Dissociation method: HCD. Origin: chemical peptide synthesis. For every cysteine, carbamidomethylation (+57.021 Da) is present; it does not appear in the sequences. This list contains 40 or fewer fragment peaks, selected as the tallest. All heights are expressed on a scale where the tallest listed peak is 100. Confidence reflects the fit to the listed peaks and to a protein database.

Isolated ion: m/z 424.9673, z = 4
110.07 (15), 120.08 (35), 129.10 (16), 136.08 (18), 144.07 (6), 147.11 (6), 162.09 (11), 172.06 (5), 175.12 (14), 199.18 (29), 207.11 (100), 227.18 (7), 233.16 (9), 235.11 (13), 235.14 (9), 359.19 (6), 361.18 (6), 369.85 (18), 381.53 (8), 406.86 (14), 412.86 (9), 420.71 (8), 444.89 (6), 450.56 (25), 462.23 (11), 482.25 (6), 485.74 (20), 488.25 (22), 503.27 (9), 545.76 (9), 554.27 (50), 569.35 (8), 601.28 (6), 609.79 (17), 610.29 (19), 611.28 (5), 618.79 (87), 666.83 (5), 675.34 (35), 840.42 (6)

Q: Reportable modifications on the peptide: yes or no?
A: No modifications to list.

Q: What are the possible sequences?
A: SFLIEHQRSHTGER (99%)

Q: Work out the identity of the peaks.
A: 110.07 imm. H, 120.08 imm. F, 175.12 y1, 199.18 internal LI-28, 207.11 a2, 227.18 internal LI, 235.11 b2, 361.18 y3, 369.85 y9^3, 412.86 y10^3, 420.71 prec-17^4, 450.56 y11^3, 462.23 y4, 482.25 internal RSHT, 485.74 y8^2, 488.25 y12^3, 545.76 y9-17^2, 554.27 y9^2, 609.79 y10-18^2, 610.29 y10-17^2, 618.79 y10^2, 666.83 y11-17^2, 675.34 y11^2

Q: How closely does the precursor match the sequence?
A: A theoretical m/z of 424.9683 puts the error at -2.4 ppm.

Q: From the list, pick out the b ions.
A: b2.

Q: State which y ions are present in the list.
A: y1, y3, y4, y8, y9, y10, y11 and y12.

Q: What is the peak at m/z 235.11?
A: At m/z 235.11 the ion is b2, which denotes the first 2 residues (SF), charge 1+.